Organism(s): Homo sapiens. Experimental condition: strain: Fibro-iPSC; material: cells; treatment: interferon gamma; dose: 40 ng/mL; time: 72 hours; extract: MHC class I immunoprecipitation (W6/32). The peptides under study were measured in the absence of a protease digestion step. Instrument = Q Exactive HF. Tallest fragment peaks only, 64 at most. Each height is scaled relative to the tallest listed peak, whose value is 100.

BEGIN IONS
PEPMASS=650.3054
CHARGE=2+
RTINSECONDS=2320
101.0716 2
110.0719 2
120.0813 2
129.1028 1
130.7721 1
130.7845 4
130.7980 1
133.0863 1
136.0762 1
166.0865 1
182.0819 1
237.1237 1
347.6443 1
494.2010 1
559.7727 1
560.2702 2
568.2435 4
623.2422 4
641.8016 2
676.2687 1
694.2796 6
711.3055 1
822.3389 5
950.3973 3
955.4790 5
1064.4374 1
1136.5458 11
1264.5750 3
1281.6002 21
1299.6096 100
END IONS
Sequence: TKTFQAEPC[Carbamidomethyl]AF - very likely, 90%
Modified residues: carbamidomethylation on C9
Precursor mass error: -0.2 ppm
Bond coverage: 6 of 10
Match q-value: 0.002
From protein: Fibrous sheath-interacting protein 2 (FSIP2, Q5CZC0)
Location: 576-586
Taxon: Homo sapiens
Order not fixed by the main ion series: T1-F4, P8-C9
Peak identities: 101.0716 (imm Q); 120.0813 (imm F); 166.0865 (y1); 237.1237 (y2); 494.2010 (y4); 623.2422 (y5); 676.2687 (y6-H2O); 694.2796 (y6); 822.3389 (y7)